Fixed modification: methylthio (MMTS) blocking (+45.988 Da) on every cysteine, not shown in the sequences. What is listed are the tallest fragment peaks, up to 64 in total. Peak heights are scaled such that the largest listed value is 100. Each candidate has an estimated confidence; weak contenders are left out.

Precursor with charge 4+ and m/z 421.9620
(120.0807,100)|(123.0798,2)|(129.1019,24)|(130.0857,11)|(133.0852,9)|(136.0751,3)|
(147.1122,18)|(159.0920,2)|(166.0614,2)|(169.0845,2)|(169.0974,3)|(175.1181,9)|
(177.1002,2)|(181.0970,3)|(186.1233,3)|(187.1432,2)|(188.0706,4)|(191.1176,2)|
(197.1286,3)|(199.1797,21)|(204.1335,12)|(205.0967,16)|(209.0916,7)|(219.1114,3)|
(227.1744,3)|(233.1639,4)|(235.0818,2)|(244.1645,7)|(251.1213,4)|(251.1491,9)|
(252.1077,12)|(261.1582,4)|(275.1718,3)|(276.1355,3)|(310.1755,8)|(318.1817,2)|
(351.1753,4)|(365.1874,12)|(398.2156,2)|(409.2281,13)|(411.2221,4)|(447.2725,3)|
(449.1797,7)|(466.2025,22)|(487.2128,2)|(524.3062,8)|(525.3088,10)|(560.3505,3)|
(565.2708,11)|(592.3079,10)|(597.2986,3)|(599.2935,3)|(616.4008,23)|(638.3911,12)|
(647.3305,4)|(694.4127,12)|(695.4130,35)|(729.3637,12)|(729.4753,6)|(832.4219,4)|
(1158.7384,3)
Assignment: NHVDVMFIHSNFPK (prob. 0.99)
Calculated mass: 1683.8191 Da; Error: -0.1 ppm; Matched intensity: 49%; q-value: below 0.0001; Species: Saccharomyces cerevisiae; Precursor neutral mass: 1683.819 Da; Order not shown by the fragments: N1-H2, M6-I8, S10-F12
Annotation: y1 = 147.1122 | y2 = 244.1645 | y5 = 592.3079 | y6 = 729.3637 | y6 2+ = 365.1874 | b2 = 252.1077 | b3 = 351.1753 | b4 = 466.2025 | b5 = 565.2708 | y1-H2O = 129.1019 | y1-NH3 = 130.0857 | b2-NH3 = 235.0818 | b4-NH3 = 449.1797 | int(FI-CO) = 233.1639 | int(IH) = 251.1491 | int(FI) = 261.1582 | int(FIH) = 398.2156 | immonium F = 120.0807

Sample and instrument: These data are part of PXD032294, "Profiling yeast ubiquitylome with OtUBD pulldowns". Taxonomy: Saccharomyces cerevisiae. Sample conditions: material: whole cell lysate, affinity pulldown eluate; medium: YPD; time: mid-exponential phase. The digesting enzyme was trypsin. The experiment used Q Exactive as its mass spectrometer.